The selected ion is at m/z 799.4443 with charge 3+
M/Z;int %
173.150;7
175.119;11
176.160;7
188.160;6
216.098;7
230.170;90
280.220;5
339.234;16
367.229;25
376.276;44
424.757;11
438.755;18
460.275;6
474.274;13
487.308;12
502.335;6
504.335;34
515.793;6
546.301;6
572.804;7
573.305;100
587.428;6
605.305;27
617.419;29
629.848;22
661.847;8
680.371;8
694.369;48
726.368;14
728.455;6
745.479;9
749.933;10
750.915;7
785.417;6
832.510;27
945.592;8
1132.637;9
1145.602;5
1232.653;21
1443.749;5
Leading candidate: (tmt)-K(tmt)C(cam)EAM(ox)DLEISQLQK(tmt), probability 0.99
Theoretical neutral mass: 2395.3060 Da
Precursor mass error: +2.1 ppm
Matched intensity: 49%
Cleavages seen: 11 of 13
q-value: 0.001
Observed mass: 2395.311 Da
Order not fixed by the main ion series: C2-E3, M5-D6
Annotation: 230.170 -> intact tag | 376.276 -> y1 | 438.755 -> b3^2 | 474.274 -> b4^2 | 487.308 -> y2-17 | 504.335 -> y2 | 587.428 -> b1 | 605.305 -> b6^2 | 617.419 -> y3 | 661.847 -> b7^2 | 726.368 -> b8^2 | 728.455 -> y4-17 | 745.479 -> y4 | 832.510 -> y5 | 945.592 -> y6 | 1145.602 -> b6-64

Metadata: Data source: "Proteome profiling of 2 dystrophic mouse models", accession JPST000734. Sample organism: Mus musculus. Proteins were proteolysed with trypsin. The instrument in this experiment was Q Exactive; ions were fragmented by HCD.